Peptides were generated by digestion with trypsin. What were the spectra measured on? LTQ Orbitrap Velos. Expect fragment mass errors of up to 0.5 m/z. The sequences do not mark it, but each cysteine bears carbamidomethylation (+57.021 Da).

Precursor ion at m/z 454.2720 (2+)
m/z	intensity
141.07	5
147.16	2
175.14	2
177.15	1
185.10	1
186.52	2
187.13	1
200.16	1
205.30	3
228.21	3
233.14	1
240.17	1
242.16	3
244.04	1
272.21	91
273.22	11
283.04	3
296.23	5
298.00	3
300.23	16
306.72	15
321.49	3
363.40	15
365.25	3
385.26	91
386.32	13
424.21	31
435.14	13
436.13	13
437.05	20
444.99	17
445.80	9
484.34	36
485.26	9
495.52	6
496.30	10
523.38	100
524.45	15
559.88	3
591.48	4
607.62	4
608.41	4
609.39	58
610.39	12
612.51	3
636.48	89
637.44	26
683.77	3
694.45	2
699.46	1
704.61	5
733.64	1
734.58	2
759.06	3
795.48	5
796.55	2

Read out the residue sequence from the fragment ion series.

Precursor at m/z 454.2720 and 2+, hence neutral mass 906.529 Da.

From a start of water plus a proton (19.018), the y ions read from the C-terminal end:
y1 175.14: +156.12 = R
y2 272.21: +97.07 = P
y3 385.26: +113.05 = L/I
y4 484.34: +99.08 = V
y5 612.51: +128.17 = K/Q
Intact peptide (MH+) less the final y ion: 295.03 = a stretch that the mass alone does not identify

With a proton (1.007) as the starting point, the b ladder from the N-terminus reads:
b 296.23: +295.22 = a stretch that the mass alone does not identify
b 424.21: +127.98 = K/Q
b 523.38: +99.17 = V
b 636.48: +113.10 = L/I
Whole peptide (MH+, less water) minus the last b ion: 253.05 = tentatively P + R, order unknown

From these steps alone: <295.22>(K/Q)VLPR. Any L could be I.

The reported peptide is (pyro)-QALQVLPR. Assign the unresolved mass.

(pyro)-QAL accounts for the 295.22 gap (calc. 295.153).
Peptide mass: 906.529 Da (calculated).

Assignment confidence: 99%
Ions assigned: 523.38 b5 | 272.21 y2 | 385.26 y3 | 636.48 b6 | 484.34 y4 | 424.21 b4 | 637.44 b6+i | 524.45 b5+i | 306.72 y5^2 | 363.40 y6^2 | 386.32 y3+i | 485.26 y4+i | 296.23 b3 | 608.41 a6 | 612.51 y5 | 175.14 y1